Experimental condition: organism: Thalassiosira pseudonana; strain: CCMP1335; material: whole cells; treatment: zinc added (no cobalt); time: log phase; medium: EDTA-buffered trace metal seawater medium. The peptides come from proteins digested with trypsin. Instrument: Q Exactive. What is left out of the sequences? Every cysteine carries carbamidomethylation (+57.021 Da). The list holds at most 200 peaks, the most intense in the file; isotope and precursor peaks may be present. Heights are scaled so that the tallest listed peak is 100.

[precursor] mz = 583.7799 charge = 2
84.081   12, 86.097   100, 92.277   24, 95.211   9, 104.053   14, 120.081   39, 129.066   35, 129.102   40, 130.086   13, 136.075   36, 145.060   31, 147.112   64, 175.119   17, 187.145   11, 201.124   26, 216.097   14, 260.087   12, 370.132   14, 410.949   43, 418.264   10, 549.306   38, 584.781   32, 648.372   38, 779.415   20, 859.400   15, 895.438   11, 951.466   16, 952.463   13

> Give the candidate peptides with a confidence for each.
1. AGSGDMVMASIK (prob. 0.99)

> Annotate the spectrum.
immonium K-NH3: 84.081
immonium L/I: 86.097
immonium M: 104.053
b2+: 129.066
y1-H2O+: 129.102
y1-NH3+: 130.086
internal GS: 145.060
y1+: 147.112
internal SI: 201.124
b3+: 216.097
internal SGD: 260.087
b5-H2O+: 370.132
y4+: 418.264
y5+: 549.306
y6+: 648.372
y7+: 779.415
y9+: 951.466
y9+ 13C: 952.463

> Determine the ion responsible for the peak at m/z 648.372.
m/z 648.372 is due to y6+, that is, the last 6 residues (VMASIK), charge 1+.